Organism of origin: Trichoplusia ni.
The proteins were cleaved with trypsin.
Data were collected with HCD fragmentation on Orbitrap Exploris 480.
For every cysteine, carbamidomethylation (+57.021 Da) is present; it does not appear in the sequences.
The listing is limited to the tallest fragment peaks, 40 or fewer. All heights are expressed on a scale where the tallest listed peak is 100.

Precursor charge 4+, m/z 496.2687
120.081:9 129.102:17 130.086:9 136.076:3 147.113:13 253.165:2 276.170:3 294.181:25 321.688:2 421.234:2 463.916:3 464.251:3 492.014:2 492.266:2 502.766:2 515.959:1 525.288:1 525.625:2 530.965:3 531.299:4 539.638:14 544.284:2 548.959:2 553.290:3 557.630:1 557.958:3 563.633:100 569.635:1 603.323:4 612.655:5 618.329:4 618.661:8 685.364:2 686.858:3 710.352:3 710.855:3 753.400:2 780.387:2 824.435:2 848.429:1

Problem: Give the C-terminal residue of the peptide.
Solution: K = lysine.

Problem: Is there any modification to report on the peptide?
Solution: No modification to report.

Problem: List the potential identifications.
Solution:
1. LRSERGAAYTQRLADFK (confidence 99%)

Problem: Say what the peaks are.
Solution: 147.113: y1+ +K | 294.181: y2+ +F | 321.688: b5++ | 421.234: b8++ +GAA | 502.766: b9++ +Y | 553.290: b10++ +T | 463.916: b12+++ +QR | 525.288: b14+++ +LA | 563.633: b15+++ +D | 612.655: b16+++ +F | 129.102: y1-H2O+ | 130.086: y1-NH3+ | 276.170: y2-H2O+ | 848.429: y15-NH3++ | 253.165: b2-NH3+ | 753.400: b7-NH3+ | 824.435: b8-NH3+ | 544.284: b10-H2O++ | 686.858: b12-NH3++ | 492.014: prec-NH3++++ | 120.081: imm F | 136.076: imm Y | 464.251: b12+++ isotope | 492.266: prec-NH3++++ isotope | 525.625: b14+++ isotope

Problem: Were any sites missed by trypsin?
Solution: The sequence shows 3: after R2, R5 and R12.

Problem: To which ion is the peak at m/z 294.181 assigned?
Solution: m/z 294.181 is due to y2+, that is, the last 2 residues (FK), charge 1+.

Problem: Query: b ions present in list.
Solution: b5, b8, b9, b10, b12, b14, b15 and b16.